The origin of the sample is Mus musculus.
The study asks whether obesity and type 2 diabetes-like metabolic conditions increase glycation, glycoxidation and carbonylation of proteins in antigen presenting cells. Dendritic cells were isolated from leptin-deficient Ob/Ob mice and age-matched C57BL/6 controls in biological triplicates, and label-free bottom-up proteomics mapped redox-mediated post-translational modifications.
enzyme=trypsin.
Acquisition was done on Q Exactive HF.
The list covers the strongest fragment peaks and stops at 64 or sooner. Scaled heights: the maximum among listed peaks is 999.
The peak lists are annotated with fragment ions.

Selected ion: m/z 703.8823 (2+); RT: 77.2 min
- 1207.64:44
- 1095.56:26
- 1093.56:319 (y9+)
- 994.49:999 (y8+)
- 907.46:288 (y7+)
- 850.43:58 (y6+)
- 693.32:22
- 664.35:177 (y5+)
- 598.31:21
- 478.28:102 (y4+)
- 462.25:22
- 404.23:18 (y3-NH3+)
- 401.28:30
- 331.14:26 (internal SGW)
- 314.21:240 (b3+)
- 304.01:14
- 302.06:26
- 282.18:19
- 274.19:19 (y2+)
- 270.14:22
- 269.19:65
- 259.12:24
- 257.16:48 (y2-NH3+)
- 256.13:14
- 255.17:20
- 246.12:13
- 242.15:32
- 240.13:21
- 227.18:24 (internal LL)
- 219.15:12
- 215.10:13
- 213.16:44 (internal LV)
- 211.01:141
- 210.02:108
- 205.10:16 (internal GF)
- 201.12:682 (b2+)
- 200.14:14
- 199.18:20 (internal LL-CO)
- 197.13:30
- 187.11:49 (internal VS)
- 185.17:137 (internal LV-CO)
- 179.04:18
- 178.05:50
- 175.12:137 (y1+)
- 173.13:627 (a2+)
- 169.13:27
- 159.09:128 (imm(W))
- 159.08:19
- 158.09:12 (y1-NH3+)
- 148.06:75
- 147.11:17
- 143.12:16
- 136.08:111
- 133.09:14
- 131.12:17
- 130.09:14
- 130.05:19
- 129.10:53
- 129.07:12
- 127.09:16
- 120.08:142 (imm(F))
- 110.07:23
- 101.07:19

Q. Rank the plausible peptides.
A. SLLVSGWWGFVR
ID confidence: 99%